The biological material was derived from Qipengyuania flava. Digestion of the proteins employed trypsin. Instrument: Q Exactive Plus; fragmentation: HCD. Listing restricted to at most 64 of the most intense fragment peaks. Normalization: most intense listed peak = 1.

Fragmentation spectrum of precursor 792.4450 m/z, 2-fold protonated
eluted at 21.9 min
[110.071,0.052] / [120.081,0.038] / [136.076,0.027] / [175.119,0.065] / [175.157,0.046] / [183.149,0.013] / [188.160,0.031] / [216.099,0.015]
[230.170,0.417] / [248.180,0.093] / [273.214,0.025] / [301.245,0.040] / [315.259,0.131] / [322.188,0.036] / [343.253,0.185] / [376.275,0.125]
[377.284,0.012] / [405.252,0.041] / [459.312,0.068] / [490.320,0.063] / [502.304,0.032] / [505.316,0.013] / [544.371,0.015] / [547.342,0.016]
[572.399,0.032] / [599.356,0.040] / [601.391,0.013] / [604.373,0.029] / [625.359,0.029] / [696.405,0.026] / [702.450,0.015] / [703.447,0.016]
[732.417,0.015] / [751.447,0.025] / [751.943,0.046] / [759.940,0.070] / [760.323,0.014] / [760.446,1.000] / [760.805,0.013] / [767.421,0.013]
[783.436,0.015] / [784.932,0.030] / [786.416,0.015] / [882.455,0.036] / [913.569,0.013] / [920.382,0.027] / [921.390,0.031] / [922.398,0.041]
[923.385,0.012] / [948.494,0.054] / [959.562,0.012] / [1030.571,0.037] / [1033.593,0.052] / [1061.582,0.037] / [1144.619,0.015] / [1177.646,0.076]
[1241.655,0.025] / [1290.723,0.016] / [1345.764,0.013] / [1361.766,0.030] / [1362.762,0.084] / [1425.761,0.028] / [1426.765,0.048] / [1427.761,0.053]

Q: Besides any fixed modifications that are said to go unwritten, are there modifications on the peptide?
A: Yes, it has a TMT 6/10/11-plex tag on the N-terminus, oxidation on M9 and a TMT 6/10/11-plex tag on K10.

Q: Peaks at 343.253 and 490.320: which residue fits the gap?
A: Delta = 147.067; match: phenylalanine (F) (residue mass 147.068).

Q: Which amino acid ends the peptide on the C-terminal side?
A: K = lysine.

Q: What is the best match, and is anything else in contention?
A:
  [TMT6plex]-IFGGTNEIM[Oxidation]K[TMT6plex] (0.99)

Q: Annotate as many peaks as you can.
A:
m/z 120.081: imm(F)
m/z 230.170: cleaved tag
m/z 315.259: a1
m/z 343.253: b1
m/z 376.275: y1
m/z 459.312: y2-CH4SO
m/z 490.320: b2
m/z 547.342: b3
m/z 572.399: y3-CH4SO
m/z 760.446: prec-CH4SO++
m/z 783.436: prec-H2O++
m/z 948.494: b7
m/z 1030.571: y8-CH4SO
m/z 1061.582: b8
m/z 1144.619: b9-CH4SO
m/z 1177.646: y9-CH4SO

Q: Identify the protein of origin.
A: Acyl-CoA dehydrogenase (D0Y83_14580, A0A3T1CKW0), residues 364 to 373.

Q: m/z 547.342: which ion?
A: The ion observed at m/z 547.342 is b3. It represents the first 3 residues (IFG), charge 1+.